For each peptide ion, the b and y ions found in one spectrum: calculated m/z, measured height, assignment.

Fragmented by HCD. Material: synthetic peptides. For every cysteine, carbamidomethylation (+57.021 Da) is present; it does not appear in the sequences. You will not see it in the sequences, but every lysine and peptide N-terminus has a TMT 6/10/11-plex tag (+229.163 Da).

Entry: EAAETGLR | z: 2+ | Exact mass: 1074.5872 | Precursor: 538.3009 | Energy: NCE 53
175.119 100.0 (y1)
288.203 5.0 (y2)
345.224 8.0 (y3)
359.213 45.0 (b1)
430.250 60.0 (b2)
446.272 25.0 (y4)
501.287 59.0 (b3)
575.315 3.0 (y5)
630.330 37.0 (b4)
646.352 3.0 (y6)
717.389 11.0 (y7)
731.377 9.0 (b5)
788.399 7.0 (b6)
$$$$

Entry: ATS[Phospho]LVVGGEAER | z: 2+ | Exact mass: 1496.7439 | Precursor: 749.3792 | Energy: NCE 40
175.119 100.0 (y1)
301.207 52.0 (b1)
304.162 8.0 (y2)
375.199 42.0 (y3)
402.255 20.0 (b2)
561.263 6.0 (y5)
618.284 28.0 (y6)
717.353 28.0 (y7)
781.406 8.0 (b5)
816.421 18.0 (y8)
929.505 16.0 (y9)
$$$$

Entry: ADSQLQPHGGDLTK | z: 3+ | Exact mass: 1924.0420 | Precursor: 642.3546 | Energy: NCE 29
301.207 1.0 (b1)
376.276 8.0 (y1)
416.234 8.0 (b2)
477.323 12.0 (y2)
478.772 14.0 (y7^2)
527.298 100.0 (y8^2)
553.793 41.0 (b8^2)
582.304 24.0 (b9^2)
590.407 20.0 (y3)
610.815 11.0 (b10^2)
631.325 32.0 (b4)
668.328 27.0 (b11^2)
705.434 6.0 (y4)
724.870 12.0 (b12^2)
744.409 30.0 (b5)
755.415 10.0 (y12^2)
762.456 16.0 (y5)
775.394 2.0 (b13^2)
819.477 63.0 (y6)
872.468 100.0 (b6)
956.536 14.0 (y7)
1053.589 31.0 (y8)
$$$$